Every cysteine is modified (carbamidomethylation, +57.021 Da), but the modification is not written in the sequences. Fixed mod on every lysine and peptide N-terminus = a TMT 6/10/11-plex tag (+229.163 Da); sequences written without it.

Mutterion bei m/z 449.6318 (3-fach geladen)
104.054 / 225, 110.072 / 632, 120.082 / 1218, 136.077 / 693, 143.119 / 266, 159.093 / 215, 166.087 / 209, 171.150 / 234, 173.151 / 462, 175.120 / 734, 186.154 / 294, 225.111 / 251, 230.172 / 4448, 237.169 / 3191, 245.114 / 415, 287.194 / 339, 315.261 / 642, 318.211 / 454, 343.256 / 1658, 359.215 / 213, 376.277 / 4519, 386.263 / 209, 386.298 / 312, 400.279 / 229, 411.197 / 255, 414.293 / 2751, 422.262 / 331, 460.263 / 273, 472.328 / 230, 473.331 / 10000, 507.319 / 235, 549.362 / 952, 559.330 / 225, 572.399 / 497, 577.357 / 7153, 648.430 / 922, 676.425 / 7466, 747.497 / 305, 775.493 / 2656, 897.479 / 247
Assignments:
473.33 y(2)
676.43 b(4)
577.36 b(3)
376.28 y(1)
230.17 intact tag
237.17 y(2) 2+
414.29 b(2)
775.49 b(5)
343.26 b(1)
549.36 a(3)
648.43 a(4)
136.08 Y immonium
315.26 a(1)
572.40 y(3)
386.30 a(2)
747.50 a(5)
Assignment: LAYVVVPK (secure, 99%)
Mods: only the fixed ones | Precursor mass error: -0.2 ppm | Intensity explained: 85% | Cleavages seen: 7 of 7 | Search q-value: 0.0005 | Species: Cupriavidus necator | Neutral mass: 1345.874 Da | Order not fixed by the main ion series: none

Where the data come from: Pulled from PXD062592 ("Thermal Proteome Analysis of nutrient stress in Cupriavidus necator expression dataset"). Species sampled: Cupriavidus necator H16. Experimental condition: strain: H16; material: cells. Proteins were subjected to digestion with trypsin. MS instrument: Q Exactive. Fragment m/z values are singly charged equivalents where a charge could be assigned, and as recorded otherwise.